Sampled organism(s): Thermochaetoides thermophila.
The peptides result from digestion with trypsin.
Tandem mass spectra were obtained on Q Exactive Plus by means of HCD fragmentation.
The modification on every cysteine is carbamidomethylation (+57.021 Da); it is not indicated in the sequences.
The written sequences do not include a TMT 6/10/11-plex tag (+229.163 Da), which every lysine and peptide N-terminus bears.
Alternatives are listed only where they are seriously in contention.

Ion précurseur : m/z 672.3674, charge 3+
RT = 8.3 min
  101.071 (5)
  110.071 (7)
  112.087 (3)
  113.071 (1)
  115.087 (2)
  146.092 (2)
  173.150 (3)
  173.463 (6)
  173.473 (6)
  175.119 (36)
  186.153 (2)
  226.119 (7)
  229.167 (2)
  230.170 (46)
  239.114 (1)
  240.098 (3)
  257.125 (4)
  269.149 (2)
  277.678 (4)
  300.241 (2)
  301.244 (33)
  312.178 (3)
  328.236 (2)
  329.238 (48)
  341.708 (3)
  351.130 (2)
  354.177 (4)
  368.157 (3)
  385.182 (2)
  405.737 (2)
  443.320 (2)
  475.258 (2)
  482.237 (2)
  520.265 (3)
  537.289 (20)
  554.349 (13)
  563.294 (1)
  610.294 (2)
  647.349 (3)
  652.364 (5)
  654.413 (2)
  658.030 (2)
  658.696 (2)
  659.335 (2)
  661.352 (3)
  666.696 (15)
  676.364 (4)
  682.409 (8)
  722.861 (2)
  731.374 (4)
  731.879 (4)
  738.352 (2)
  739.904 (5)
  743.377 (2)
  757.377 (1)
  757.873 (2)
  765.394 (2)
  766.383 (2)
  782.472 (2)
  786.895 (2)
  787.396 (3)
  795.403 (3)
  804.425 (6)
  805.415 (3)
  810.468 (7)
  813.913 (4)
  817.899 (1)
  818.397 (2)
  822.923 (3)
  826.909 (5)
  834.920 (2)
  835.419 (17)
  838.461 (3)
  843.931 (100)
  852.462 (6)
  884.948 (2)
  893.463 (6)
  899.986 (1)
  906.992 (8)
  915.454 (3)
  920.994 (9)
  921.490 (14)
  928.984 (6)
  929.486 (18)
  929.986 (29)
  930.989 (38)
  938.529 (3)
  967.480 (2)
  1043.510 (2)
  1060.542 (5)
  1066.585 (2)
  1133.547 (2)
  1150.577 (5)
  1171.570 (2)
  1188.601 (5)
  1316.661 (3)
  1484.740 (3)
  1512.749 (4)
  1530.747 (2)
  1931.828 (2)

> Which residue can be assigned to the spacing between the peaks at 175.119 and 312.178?
Subtraction gives 137.059, which matches the residue mass of histidine (H) (137.059).

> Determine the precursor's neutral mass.
By the relation M = (m/z − 1.00728) × 3, M is 2014.080 Da.

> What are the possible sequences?
1. VPQQQQQQQRPQHR, probability 99%

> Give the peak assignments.
m/z 101.071: imm(Q)
m/z 110.071: imm(H)
m/z 112.087: imm(R-17)
m/z 175.119: y1
m/z 226.119: int. PQ
m/z 230.170: whole tag
m/z 257.125: int. QQ
m/z 269.149: y4^2+
m/z 301.244: a1
m/z 312.178: y2
m/z 329.238: b1
m/z 354.177: int. PQQ
m/z 385.182: int. QQQ
m/z 475.258: y7^2+
m/z 482.237: int. PQQQ
m/z 520.265: y4-17
m/z 537.289: y4
m/z 554.349: b3
m/z 610.294: int. PQQQQ
m/z 654.413: a4
m/z 666.696: prec-17^3+
m/z 676.364: y5-17
m/z 682.409: b4
m/z 722.861: y11-17^2+
m/z 731.374: y11^2+
m/z 731.879: y11^2+ M+1
m/z 738.352: int. PQQQQQ
m/z 739.904: b10^2+
m/z 782.472: a5
m/z 786.895: y12-17^2+
m/z 787.396: y12-17^2+ M+1
m/z 795.403: y12^2+
m/z 804.425: y6-17
m/z 810.468: b5
m/z 835.419: y13-17^2+
m/z 843.931: y13^2+
m/z 852.462: b12^2+
m/z 920.994: b13^2+
m/z 921.490: b13^2+ M+1
m/z 938.529: b6
m/z 1060.542: y8-17
m/z 1066.585: b7
m/z 1188.601: y9-17
m/z 1316.661: y10-17

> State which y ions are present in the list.
y1, y2, y4, y7, y11, y12 and y13.

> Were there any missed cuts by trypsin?
It has none.